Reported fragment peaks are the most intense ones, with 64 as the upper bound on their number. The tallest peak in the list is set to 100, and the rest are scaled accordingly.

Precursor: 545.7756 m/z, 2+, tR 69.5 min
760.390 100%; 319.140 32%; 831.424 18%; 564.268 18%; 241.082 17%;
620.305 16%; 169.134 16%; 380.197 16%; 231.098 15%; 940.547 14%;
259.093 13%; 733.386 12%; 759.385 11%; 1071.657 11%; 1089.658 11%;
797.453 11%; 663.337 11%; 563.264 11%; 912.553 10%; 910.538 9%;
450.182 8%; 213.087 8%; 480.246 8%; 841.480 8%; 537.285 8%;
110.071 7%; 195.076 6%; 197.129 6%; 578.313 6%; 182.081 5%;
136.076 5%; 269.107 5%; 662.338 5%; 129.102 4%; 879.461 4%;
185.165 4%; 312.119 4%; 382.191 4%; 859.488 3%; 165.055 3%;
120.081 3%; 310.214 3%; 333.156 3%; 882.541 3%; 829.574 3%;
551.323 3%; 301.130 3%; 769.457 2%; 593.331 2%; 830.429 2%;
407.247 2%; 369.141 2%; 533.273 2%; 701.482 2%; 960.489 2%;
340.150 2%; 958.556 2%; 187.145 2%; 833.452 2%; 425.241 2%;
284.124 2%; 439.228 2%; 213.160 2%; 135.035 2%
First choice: EEVISTLHY, probability 99%
PTMs: none | Formula: C49H75N11O17 | Precursor error: +2.2 ppm | Share of listed intensity explained: 24% | Bond coverage: 6 of 8 | Taxon: Homo sapiens | Measured neutral mass: 1089.537 Da
Identified fragments:
mz,ion
182.081,y1
319.140,y2
533.273,y4
620.305,y5
733.386,y6
259.093,b2
301.130,y2-H2O
241.082,b2-H2O
340.150,b3-H2O
231.098,a2
439.228,internal STLH
110.071,immonium H
136.076,immonium Y
Likely interfering peptide: EEAPVLMHY, charge 2, m/z 544.76; its peaks: y3 450.182, y4 563.264, y5 662.338, y6 759.385, y7 830.429

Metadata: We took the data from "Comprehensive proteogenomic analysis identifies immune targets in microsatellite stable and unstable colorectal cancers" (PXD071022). The sample comes from Homo sapiens. Sample conditions: material: primary tumor tissue (colon); clinical group: colorectal signet ring cell carcinoma; extract: HLA class I peptides (W6/32 immunoprecipitation). The peptides were measured without protease digestion. Tandem mass spectra were obtained on Orbitrap Ascend.